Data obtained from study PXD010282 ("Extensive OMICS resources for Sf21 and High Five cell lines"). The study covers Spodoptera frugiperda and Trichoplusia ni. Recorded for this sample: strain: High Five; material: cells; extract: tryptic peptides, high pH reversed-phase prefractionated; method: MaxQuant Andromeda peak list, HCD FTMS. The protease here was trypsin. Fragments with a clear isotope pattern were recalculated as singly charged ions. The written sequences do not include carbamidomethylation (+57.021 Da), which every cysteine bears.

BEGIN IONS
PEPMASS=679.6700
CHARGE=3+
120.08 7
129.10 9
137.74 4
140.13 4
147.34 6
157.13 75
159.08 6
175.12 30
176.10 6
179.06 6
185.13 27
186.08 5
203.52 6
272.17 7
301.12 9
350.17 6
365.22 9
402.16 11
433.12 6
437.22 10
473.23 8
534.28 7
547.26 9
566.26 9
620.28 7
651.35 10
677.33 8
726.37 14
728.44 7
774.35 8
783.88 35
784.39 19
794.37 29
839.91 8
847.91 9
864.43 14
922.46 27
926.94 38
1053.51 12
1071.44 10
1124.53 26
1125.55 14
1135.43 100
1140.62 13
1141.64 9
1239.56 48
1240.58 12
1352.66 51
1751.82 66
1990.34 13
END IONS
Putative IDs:
- ALTGQDVLDAMKDIEFDR - firm, 99%
Modified residues: none; Molecular formula: C87H141N23O31S; Precursor mass error: -0.1 ppm; Intensity explained: 61%; Bond coverage: 14 of 17; From protein: DNA polymerase epsilon subunit 3 (LOC113505129, A0A7E5WTI6); Location: 63-80; Protein's organism: Trichoplusia ni; Residues the ladder does not order: A1-L2, D13-I14, F16-D17
Peaks accounted for:
175.12 → y(1)
437.22 → y(3)
566.26 → y(4)
794.37 → y(6)
922.46 → y(7)
1053.51 → y(8)
1124.53 → y(9)
1239.56 → y(10)
620.28 → y(10)^2
1352.66 → y(11)
726.37 → y(12)^2
783.88 → y(13)^2
847.91 → y(14)^2
1751.82 → y(15)
926.94 → y(16)^2
185.13 → b(2)
157.13 → a(2)
301.12 → GQD internal
402.16 → TGQD internal
120.08 → Imm-F